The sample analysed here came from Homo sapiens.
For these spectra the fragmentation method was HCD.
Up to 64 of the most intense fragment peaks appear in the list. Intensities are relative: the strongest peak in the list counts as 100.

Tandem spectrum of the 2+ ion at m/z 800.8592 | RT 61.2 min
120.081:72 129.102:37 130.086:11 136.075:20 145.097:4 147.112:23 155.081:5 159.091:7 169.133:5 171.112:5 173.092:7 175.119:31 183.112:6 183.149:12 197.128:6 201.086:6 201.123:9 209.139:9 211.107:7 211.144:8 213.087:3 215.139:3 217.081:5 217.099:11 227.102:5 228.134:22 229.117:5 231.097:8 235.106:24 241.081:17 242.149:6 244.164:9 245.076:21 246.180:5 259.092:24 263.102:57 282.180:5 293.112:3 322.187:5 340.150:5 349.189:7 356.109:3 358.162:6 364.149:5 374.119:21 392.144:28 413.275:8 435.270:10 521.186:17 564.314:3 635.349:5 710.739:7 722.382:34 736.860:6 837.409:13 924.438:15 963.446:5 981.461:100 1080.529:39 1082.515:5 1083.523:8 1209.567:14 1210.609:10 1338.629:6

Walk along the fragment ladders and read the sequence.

Precursor at m/z 800.8592 and 2+, hence neutral mass 1599.704 Da.

y series, C-terminal residue first, counted from water plus a proton (19.018):
y1 175.119: +156.101 = R
y2 322.187: +147.068 = F
y3 435.270: +113.083 = L/I
y4 564.314: +129.044 = E
y5 635.349: +71.035 = A
y6 722.382: +87.033 = S
y7 837.409: +115.027 = D
y8 924.438: +87.029 = S
y9 981.461: +57.023 = G
y10 1080.529: +99.068 = V
y11 1209.567: +129.038 = E
The gap from the last y ion to the whole peptide (MH+) is 391.14, which corresponds to a gap, left open

Start at 1.007 (a proton) and follow the b series from the N-terminus:
b2 263.102: +262.095 = a gap that fits D + F, or M + M (order open)
b3 392.144: +129.042 = E
b4 521.186: +129.042 = E

Reading, N- to C-terminus: {262.095}EEVGSDSAELFR (unresolved stretches are given as masses). Read L as L or I.

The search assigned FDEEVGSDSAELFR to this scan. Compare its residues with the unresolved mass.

- FD: calculated 262.095, observed 262.095
Its calculated mass is 1599.705 Da, and the precursor gives 1599.704.

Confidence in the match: 0.99
Peak annotations:
120.081: imm(F)
173.092: internal AE-CO
175.119: y1
201.086: internal AE
201.123: internal EV-CO
211.107: internal EV-H2O
217.081: internal DE-CO
229.117: internal EV
231.097: internal EE-CO
235.106: a2
241.081: internal EE-H2O
245.076: internal DE
259.092: internal EE
263.102: b2
322.187: y2
340.150: internal EEV-H2O
356.109: internal DEE-H2O
358.162: internal EEV
364.149: a3
374.119: internal DEE
392.144: b3
435.270: y3
521.186: b4
564.314: y4
635.349: y5
722.382: y6
837.409: y7
924.438: y8
963.446: y9-H2O
981.461: y9
1080.529: y10
1209.567: y11